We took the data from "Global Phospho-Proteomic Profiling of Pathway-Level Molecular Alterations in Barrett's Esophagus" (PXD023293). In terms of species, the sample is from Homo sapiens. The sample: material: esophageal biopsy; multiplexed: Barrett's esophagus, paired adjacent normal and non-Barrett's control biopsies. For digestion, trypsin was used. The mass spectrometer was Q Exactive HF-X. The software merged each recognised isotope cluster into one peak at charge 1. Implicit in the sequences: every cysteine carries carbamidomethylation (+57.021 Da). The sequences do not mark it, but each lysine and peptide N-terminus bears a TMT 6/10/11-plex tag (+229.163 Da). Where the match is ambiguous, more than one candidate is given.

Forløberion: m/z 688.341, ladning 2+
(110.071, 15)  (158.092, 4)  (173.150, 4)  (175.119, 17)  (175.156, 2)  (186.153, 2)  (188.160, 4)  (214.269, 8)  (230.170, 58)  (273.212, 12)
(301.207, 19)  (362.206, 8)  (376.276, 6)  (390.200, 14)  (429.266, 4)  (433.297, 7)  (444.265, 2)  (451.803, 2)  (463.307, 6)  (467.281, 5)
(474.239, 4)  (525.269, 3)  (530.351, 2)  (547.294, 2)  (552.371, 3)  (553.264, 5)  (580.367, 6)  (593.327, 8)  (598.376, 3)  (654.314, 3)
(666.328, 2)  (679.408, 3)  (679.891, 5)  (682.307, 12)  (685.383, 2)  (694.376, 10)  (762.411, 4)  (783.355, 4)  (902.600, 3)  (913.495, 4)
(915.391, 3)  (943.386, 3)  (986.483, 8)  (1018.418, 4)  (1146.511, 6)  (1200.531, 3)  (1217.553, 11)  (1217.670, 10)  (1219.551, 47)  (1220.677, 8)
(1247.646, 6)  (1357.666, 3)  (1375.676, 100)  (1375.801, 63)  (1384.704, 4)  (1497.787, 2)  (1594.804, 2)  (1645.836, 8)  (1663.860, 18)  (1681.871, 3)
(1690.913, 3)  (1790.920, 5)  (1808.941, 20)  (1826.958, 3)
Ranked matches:
  CYETCGK (prob. 0.90)
PTMs: only the fixed ones
Formula: C52[13C]8H96N12[15N]2O18S2
Monoisotopic mass: 1374.6678 Da
Explained intensity: 40%
Bond coverage: 6 of 6
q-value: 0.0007
From protein: Group XIIA secretory phospholipase A2 (PLA2G12A, Q9BZM1)
Protein positions: 113-119
Protein's organism: Homo sapiens
Precursor neutral mass: 1374.667 Da
Ion assignments: intact tag at 230.170 | a1+ at 362.206 | y1+ at 376.276 | b1+ at 390.200 | y2+ at 433.297 | a2+ at 525.269 | b2+ at 553.264 | y3+ at 593.327 | a3+ at 654.314 | b3+ at 682.307 | y4+ at 694.376 | b4+ at 783.355 | a5+ at 915.391 | b5+ at 943.386 | y6+ at 986.483 | precursor+ at 1375.676